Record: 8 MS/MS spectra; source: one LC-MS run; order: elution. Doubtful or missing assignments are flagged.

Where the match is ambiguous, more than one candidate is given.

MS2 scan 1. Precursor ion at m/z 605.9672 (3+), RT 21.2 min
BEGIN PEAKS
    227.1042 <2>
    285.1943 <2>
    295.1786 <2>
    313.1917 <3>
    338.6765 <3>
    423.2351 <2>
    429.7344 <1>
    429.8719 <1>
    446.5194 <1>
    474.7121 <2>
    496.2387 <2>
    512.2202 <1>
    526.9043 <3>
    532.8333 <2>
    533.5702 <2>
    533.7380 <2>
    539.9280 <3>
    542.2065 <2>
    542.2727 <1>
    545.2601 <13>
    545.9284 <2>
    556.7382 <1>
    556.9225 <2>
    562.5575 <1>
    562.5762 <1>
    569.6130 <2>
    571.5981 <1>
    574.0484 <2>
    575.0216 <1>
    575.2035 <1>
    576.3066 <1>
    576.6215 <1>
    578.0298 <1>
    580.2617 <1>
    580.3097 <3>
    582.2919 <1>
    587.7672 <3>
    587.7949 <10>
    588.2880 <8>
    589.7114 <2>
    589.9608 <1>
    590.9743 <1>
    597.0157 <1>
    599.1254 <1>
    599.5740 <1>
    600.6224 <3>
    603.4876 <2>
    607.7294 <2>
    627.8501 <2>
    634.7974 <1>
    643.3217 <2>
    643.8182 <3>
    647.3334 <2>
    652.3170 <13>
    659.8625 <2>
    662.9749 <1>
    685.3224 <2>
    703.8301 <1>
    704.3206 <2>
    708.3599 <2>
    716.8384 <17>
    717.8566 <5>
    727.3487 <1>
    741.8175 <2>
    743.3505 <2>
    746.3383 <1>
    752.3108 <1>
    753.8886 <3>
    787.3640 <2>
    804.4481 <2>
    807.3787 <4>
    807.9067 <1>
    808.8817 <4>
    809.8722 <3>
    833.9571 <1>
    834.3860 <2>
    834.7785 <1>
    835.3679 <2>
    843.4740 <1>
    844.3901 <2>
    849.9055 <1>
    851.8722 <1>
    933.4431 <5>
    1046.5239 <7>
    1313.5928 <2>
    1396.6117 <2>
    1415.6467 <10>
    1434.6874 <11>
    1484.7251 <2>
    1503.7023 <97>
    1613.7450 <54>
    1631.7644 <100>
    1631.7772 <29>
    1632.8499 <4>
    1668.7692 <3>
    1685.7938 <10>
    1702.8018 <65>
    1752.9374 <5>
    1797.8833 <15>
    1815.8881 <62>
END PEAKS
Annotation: 338.6765 y5 2+, 933.4431 y7, 1046.5239 y8, 587.7949 y9 2+, 652.3170 y10 2+, 716.8384 y11 2+, 1503.7023 y12, 1631.7644 y13, 1702.8018 y14, 787.3640 y6-NH3, 1415.6467 y11-NH3, 743.3505 y12-H2O 2+, 1613.7450 y13-H2O, 807.3787 y13-H2O 2+, 295.1786 b3-H2O, 496.2387 b5-NH3, 285.1943 a3, 1815.8881 parent
Putative IDs: {"LAQAEEQLEQESRER": "very strong, 99%"}
Modified residues: none | Formula: C73H122N24O30 | Source protein: Myosin heavy chain 14 (MYH14, A0AAA9S4Q7) | Observed mass: 1814.880 Da | Order taken from the database: E9-Q10, E11-R15

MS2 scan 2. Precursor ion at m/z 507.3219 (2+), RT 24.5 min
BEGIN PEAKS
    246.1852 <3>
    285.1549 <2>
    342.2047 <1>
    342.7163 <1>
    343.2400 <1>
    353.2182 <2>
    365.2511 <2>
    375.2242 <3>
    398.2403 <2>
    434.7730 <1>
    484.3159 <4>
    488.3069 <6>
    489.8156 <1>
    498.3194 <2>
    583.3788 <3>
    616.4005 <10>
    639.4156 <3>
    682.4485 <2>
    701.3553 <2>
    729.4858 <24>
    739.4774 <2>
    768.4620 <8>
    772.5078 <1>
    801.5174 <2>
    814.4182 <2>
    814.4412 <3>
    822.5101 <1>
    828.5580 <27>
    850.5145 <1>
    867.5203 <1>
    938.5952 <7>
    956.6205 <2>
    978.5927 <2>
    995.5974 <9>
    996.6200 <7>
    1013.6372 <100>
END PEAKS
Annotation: 246.1852 y2, 375.2242 y3, 488.3069 y4, 616.4005 y5, 729.4858 y6, 365.2511 y6 2+, 828.5580 y7, 956.6205 y8, 285.1549 b3, 398.2403 b4, 639.4156 b6, 768.4620 b7, 867.5203 b8, 938.5952 y8-H2O, 850.5145 b8-NH3, 498.3194 parent-H2O 2+, 1013.6372 parent, 342.2047 internal LEV, 484.3159 internal LKLE
Putative IDs: {"GQVLKLEVK": "very strong, 99%"}
Modified residues: none | Formula: C46H84N12O13 | Source protein: ATP synthase peripheral stalk subunit OSCP, mitochondrial (ATP5PO, P13621) | Observed mass: 1012.629 Da | Order taken from the database: none

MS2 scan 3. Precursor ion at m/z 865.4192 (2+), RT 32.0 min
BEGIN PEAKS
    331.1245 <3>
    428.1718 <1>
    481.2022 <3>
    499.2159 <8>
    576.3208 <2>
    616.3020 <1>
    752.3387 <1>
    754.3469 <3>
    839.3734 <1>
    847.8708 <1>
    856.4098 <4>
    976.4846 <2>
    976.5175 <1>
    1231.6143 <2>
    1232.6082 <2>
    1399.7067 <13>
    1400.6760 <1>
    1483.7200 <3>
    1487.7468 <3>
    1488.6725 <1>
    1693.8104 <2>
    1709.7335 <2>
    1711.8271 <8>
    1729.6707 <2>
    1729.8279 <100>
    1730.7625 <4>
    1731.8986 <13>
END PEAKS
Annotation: 976.4846 y9, 1231.6143 y12, 616.3020 y12 2+, 1399.7067 y14, 331.1245 b4, 428.1718 b5, 499.2159 b6, 754.3469 b9, 481.2022 b6-H2O, 856.4098 parent-H2O 2+, 1729.8279 parent, 1232.6082 y12 M+1
Putative IDs: {"GADSPAPSASASQDLDLK": "weak, 60%"}
Observed mass: 1728.824 Da

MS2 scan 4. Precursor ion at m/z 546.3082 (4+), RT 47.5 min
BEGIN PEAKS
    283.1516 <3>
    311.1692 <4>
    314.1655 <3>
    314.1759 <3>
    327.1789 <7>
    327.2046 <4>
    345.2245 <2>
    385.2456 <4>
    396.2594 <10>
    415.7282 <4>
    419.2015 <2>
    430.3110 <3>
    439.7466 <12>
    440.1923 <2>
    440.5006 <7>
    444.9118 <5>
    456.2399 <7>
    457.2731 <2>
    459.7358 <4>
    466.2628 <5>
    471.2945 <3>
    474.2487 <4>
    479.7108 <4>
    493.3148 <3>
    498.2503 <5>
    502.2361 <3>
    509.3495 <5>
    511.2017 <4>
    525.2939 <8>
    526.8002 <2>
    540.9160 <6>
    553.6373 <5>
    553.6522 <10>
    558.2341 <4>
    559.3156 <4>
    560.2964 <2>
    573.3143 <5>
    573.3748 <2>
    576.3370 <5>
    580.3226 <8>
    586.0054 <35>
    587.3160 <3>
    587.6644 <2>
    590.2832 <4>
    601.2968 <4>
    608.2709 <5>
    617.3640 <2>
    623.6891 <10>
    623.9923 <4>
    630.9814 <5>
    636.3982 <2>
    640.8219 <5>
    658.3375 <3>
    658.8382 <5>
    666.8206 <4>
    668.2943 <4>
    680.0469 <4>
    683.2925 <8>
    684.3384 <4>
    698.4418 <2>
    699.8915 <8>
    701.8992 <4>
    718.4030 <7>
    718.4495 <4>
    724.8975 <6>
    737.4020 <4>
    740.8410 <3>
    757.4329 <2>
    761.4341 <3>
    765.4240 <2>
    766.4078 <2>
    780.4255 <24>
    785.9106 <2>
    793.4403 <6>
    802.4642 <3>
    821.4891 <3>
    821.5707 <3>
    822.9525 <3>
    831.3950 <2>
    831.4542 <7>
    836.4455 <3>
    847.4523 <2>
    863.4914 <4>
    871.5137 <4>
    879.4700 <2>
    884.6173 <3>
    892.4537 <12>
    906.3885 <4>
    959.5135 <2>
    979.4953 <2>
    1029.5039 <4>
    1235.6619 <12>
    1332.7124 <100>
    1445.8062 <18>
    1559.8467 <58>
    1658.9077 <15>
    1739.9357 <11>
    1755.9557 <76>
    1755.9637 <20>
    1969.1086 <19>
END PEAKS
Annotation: 525.2939 y9 2+, 1235.6619 y11, 1332.7124 y12, 444.9118 y12 3+, 1445.8062 y13, 1559.8467 y14, 780.4255 y14 2+, 1658.9077 y15, 553.6373 y15 3+, 1755.9637 y16, 623.6891 y17 3+, 314.1759 b3, 658.3375 y12-NH3 2+, 311.1692 internal PVN, 327.2046 internal VNL, 658.8382 y12-NH3 2+ M+1
Putative IDs: {"VDVIPVNLPGEHGQRLPVSR": "strong, 90%"}
Modified residues: none | Formula: C96H160N30O28 | Source protein: Fibronectin (FN1, P07589) | Observed mass: 2181.204 Da | Order taken from the database: V1-V3, G10-E11, H12-R20

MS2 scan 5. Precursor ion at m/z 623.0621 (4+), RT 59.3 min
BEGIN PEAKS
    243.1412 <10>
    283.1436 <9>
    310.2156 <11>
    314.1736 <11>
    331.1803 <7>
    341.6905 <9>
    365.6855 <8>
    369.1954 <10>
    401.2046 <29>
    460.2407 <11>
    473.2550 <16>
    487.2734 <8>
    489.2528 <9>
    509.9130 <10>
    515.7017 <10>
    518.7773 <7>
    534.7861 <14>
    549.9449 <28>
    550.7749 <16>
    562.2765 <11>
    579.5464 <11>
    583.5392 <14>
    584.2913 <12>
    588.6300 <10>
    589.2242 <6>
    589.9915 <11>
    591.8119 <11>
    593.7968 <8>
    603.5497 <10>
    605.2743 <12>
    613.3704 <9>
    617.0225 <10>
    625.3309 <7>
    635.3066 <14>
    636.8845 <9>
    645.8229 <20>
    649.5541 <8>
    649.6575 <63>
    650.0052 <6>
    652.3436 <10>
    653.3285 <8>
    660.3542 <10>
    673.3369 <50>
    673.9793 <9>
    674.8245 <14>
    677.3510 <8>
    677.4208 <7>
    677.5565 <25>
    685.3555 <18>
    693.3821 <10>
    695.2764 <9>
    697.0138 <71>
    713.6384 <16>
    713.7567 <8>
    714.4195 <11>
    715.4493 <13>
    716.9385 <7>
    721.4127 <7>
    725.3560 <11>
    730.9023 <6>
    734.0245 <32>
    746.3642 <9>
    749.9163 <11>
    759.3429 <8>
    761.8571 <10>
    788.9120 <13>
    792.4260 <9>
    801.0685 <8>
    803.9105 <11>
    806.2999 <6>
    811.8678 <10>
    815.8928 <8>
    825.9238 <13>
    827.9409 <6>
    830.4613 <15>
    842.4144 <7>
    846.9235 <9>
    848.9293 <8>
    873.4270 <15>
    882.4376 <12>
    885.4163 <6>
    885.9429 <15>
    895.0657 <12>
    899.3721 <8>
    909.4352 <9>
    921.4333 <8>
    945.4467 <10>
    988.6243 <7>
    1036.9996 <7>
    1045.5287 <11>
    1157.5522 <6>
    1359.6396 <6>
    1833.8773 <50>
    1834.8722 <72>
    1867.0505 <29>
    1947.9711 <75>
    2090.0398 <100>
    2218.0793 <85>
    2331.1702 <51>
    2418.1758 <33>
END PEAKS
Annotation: 830.4613 y8, 489.2528 y9 2+, 549.9449 y15 3+, 1833.8773 y17, 649.6575 y18 3+, 673.3369 y19 3+, 697.0138 y20 3+, 2218.0793 y21, 2331.1702 y22, 2418.1758 y23, 401.2046 b4, 842.4144 b9, 653.3285 b19 3+, 1036.9996 b20 2+, 815.8928 y15-NH3 2+, 873.4270 y16-NH3 2+, 1157.5522 y22-NH3 2+, 314.1736 internal LEA, 1834.8722 y17 M+1
Putative IDs: {"ASLEAAIADAEQRGEM(+15.99)AVKDAQAK": "very strong, 99%"}
Modified residues: oxidation on M16 | Formula: C102H173N31O39S | Observed mass: 2488.219 Da | Order taken from the database: A8-D9, A10-E15, A17-K19, A21-K24

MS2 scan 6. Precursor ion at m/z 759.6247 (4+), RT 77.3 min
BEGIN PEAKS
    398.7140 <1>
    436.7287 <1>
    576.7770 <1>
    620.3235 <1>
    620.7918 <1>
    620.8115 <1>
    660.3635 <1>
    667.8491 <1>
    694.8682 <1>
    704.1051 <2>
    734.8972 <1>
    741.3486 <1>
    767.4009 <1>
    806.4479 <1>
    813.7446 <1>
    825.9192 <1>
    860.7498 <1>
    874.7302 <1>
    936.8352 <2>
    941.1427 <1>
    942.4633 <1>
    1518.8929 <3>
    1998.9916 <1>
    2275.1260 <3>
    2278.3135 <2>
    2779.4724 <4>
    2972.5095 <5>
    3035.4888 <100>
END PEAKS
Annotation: 398.7140 y6 2+, 620.3235 y10 2+, 734.8972 y12 2+, 942.4633 b16 2+, 3035.4888 parent
Putative IDs: {"(-17.03)-QLM(+15.99)EVFKFDTISEKTSDQIHFFFAK": "weak, 60%"}
Observed mass: 3034.470 Da

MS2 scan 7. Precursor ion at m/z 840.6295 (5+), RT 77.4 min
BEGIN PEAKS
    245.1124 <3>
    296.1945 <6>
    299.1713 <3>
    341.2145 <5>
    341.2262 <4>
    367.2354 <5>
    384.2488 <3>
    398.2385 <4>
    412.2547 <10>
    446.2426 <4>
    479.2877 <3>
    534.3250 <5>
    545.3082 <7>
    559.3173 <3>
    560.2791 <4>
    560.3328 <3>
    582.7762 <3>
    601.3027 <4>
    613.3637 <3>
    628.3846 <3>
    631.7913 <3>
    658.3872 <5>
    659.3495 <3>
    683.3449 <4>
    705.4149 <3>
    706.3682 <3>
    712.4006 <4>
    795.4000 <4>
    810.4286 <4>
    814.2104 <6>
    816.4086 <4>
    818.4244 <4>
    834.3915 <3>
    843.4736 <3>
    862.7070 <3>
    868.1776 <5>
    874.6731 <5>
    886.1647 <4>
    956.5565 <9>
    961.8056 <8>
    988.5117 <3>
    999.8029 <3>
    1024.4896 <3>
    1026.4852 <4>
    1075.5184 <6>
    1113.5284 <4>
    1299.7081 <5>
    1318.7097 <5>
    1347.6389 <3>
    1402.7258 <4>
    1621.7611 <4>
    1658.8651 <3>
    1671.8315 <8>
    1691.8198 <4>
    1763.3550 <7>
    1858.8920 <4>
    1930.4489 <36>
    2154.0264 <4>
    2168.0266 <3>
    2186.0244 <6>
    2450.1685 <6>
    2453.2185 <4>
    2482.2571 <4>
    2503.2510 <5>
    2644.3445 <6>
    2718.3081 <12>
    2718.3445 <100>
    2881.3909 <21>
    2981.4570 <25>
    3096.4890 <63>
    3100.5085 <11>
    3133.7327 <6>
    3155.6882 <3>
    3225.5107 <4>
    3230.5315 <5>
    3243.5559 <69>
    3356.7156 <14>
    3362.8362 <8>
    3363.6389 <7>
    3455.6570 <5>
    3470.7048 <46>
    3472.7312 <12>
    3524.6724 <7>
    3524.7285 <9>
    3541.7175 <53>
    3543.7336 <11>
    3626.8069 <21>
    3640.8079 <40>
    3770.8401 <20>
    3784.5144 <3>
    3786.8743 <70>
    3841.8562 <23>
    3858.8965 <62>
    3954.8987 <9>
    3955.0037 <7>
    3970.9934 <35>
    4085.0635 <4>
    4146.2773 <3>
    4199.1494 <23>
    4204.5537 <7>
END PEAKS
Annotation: 834.3915 y7, 1402.7258 y12, 2186.0244 y19, 2718.3445 y24, 2881.3909 y25, 3096.4890 y27, 3243.5559 y28, 3470.7048 y30, 3541.7175 y31, 3640.8079 y32, 3858.8965 y34, 341.2145 b3, 412.2547 b4, 559.3173 b5, 658.3872 b6, 843.4736 b8, 956.5565 b9, 1318.7097 b12, 2168.0266 y19-H2O, 3225.5107 y28-H2O, 3524.6724 y31-NH3, 3770.8401 y33-NH3, 3841.8562 y34-NH3, 3954.8987 y35-NH3, 712.4006 b7-NH3, 299.1713 internal NLA, 398.2385 internal VANL, 446.2426 internal NLAF
Putative IDs: {"LNLAFVANLFNTYPGLHKPDNNDIDVNLLEGESKEER": "strong, 90%"}
Modified residues: none | Formula: C186H288N50O61 | Source protein: Plastin-1 (PLS1, A6H742) | Observed mass: 4198.111 Da | Order taken from the database: L1-L3, N11-T12, P14-K18, P19-D25, V26-E30, G31-R37

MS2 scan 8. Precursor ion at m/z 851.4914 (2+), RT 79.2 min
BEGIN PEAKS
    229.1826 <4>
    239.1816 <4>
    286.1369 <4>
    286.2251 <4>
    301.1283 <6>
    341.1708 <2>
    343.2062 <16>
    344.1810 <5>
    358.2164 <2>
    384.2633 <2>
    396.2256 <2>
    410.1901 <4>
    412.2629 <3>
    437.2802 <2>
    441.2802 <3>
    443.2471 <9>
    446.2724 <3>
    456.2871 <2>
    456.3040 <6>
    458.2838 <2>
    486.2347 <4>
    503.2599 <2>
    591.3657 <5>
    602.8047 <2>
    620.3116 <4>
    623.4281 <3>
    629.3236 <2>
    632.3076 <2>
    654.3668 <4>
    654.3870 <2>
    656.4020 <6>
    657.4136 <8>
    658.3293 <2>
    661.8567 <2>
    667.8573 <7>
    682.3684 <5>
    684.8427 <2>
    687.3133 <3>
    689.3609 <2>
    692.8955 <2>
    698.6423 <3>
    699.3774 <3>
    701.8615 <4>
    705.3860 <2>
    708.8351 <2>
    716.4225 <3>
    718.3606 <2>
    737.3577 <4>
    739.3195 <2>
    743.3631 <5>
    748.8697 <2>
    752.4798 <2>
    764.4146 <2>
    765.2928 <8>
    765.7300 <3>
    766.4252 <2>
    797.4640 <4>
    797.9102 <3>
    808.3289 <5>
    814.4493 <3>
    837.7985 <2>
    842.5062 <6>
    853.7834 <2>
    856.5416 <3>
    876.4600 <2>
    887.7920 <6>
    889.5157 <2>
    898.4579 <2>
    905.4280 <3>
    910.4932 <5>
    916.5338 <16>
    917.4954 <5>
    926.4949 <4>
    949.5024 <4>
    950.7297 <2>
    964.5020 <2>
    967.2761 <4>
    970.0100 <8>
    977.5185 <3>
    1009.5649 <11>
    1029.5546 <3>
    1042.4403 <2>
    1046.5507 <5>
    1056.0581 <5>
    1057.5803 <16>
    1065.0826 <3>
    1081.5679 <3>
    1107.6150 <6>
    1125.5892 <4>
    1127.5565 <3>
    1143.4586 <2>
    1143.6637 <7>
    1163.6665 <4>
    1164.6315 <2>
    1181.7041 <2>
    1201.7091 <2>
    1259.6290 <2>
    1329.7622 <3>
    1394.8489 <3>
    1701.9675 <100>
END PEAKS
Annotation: 343.2062 y3, 456.2871 y4, 656.4020 y6, 916.5338 y8, 1143.6637 y10, 766.4252 y14 2+, 412.2629 b5, 1046.5507 b10, 752.4798 y7-NH3, 1029.5546 b10-NH3, 1701.9675 parent
Putative IDs: {"LGIGAFNLM(+15.99)LSLLPAR": "strong, 90%"}
Modified residues: oxidation on M9 | Formula: C78H132N20O20S | Source protein: Tetratricopeptide repeat protein 39B (TTC39B, A0A3Q1M9K0) | Observed mass: 1700.968 Da | Order taken from the database: L1-G2, I3-A5, N7-L8, M9-L10, S11-L12, P14-R16

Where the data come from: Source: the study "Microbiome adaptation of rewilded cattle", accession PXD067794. Derived from Bos taurus. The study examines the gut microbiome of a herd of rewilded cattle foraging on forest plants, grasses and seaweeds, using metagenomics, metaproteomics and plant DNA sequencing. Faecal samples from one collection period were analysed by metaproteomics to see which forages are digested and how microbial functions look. Sample details: material: feces; setting: rewilded free-ranging herd, forest and coastal foraging; extract: microbial cell protein, in-gel tryptic digest. The digestion used trypsin. Measured on timsTOF Pro.